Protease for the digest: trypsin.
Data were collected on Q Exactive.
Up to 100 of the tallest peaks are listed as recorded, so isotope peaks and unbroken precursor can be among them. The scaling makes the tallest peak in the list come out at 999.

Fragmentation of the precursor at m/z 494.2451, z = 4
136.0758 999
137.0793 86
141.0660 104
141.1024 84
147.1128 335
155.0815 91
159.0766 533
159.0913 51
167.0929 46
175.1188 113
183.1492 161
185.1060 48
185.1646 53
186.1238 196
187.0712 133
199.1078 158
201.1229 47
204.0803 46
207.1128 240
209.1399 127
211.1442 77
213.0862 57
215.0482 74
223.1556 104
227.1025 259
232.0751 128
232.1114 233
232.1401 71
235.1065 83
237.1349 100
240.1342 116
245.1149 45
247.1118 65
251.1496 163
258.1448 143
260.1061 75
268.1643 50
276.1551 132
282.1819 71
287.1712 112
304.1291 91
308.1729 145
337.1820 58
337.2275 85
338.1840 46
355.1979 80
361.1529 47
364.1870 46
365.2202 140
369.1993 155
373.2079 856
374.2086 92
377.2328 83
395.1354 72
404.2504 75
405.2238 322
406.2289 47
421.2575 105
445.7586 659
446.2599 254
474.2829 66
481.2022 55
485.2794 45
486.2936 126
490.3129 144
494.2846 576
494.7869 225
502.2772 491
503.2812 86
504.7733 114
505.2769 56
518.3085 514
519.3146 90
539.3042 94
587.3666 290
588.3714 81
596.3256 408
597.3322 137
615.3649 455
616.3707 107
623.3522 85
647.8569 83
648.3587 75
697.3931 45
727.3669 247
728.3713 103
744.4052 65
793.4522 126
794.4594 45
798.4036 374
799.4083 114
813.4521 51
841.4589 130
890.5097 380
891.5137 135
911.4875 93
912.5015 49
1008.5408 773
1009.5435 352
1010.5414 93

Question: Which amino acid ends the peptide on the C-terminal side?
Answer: R, that is, arginine.

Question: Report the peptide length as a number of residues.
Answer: Length: 19 residues.

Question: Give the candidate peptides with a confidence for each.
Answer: DAYAC[Carbamidomethyl]VTGKPIAMGGIHGR
Reliability: 0.90

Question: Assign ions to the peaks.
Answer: 136.0758 Y immonium, 137.0793 Y immonium M+1, 159.0766 a2, 175.1188 y1, 185.1060 y3(2+), 187.0712 b2, 232.1401 y2, 240.1342 internal VTG-H2O, 258.1448 internal VTG, 260.1061 internal AMG, 282.1819 internal PIA, 287.1712 internal TGK, 308.1729 internal GIH, 361.1529 internal C[Carbamidomethyl]VT, 364.1870 y7(2+), 369.1993 y3, 395.1354 internal YAC[Carbamidomethyl], 504.7733 y10(2+), 505.2769 y10(2+) M+1, 539.3042 y5, 596.3256 y6, 597.3322 y6 M+1, 647.8569 y13(2+), 648.3587 y13(2+) M+1, 697.3931 y14(2+), 727.3669 y7, 728.3713 y7 M+1, 798.4036 y8, 799.4083 y8 M+1, 911.4875 y9, 1008.5408 y10, 1009.5435 y10 M+1, 1010.5414 y10 M+2

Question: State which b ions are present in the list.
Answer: b2.

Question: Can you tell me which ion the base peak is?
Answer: m/z 136.0758 is due to Y immonium, that is, the immonium ion of tyrosine.

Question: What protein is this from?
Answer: Glutamate dehydrogenase (M514_20725, A0A085NCA9), residues 132 to 150.